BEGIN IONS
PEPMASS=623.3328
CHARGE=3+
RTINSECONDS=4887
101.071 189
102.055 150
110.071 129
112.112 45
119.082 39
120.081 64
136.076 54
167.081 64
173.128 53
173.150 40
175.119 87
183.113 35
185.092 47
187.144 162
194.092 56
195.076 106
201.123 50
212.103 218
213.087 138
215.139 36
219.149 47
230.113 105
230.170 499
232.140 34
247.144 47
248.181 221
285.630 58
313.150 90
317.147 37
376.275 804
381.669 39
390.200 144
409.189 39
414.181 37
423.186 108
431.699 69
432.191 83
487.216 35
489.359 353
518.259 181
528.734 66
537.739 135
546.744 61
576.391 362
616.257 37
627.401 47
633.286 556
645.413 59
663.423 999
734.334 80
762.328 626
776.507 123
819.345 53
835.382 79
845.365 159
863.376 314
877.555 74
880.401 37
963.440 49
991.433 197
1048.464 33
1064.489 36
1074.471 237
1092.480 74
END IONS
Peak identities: 376.28 [y1]; 489.36 [y2]; 576.39 [y3]; 663.42 [y4]; 776.51 [y5]; 877.56 [y6]; 390.20 [b1]; 518.26 [b2]; 633.29 [b3]; 762.33 [b4]; 863.38 [b5]; 991.43 [b6]; 1092.48 [b7]; 645.41 [y4-H2O]; 616.26 [b3-NH3]; 845.37 [b5-H2O]; 1074.47 [b7-H2O]; 734.33 [a4]; 835.38 [a5]; 963.44 [a6]; 1064.49 [a7]; 173.13 [int(IS-CO)]; 183.11 [int(IS-H2O)]; 187.14 [int(TI-CO)]; 201.12 [int(IS)]; 212.10 [int(TQ-H2O)]; 215.14 [int(TI)]; 230.11 [int(TQ)]; 101.07 [imm(Q)]; 102.06 [imm(E)]; 230.17 [intact tag]
Match: [TMT6plex]-C[Carbamidomethyl]QDETQTISSLK[TMT6plex] [high]
Modified residues: a TMT 6/10/11-plex tag on the N-terminus, carbamidomethylation on C1 and a TMT 6/10/11-plex tag on K12 | Calculated monoisotopic mass: 1866.9763 Da | Mass error: +0.2 ppm | Matched intensity: 76% | Bonds covered: 11 of 11 | From protein: Epidermal growth factor receptor substrate 15-like 1 (Eps15l1, Q60902) | Position in protein: 468-479 | Organism: Mus musculus | Observed mass: 1866.977 Da | Residues whose order the peaks leave open: none

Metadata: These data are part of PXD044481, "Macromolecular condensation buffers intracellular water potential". Species of origin: Mus musculus. Proteolysis: trypsin. Instrument used: Q Exactive. Fragmentation used: HCD.